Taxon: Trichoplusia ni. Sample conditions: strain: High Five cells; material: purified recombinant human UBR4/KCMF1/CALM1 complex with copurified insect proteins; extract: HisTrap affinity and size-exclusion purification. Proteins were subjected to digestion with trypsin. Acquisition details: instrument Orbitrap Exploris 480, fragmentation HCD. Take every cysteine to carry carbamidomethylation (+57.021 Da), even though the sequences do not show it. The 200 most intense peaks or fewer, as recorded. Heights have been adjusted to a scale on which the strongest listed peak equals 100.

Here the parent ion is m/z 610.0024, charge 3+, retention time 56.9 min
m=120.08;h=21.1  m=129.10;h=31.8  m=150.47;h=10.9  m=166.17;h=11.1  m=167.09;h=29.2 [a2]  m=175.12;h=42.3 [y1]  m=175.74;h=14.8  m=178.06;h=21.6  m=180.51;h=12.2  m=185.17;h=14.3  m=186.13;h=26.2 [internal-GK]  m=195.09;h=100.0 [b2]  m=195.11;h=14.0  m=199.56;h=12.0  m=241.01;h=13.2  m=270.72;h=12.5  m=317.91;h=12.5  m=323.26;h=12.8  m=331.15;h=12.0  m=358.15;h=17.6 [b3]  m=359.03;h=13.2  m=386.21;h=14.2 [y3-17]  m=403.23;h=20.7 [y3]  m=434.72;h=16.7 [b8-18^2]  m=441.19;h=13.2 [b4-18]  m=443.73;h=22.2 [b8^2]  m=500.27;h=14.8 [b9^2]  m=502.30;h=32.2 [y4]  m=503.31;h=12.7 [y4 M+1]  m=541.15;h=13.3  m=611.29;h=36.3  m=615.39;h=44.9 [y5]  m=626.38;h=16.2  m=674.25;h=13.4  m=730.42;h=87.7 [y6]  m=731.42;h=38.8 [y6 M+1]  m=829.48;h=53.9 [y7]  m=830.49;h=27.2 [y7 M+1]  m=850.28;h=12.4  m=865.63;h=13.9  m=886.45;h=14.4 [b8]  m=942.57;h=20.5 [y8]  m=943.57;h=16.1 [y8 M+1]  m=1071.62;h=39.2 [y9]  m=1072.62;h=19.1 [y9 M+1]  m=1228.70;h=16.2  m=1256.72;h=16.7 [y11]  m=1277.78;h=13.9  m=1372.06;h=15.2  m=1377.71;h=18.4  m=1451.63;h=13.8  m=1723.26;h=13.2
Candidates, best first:
1. GHYTIGKEIVDLVLDR (confidence 99%)
Mods: none; Molecular formula: C82H134N22O25; Cleavages seen: 11 of 15; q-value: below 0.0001; Measured neutral mass: 1826.985 Da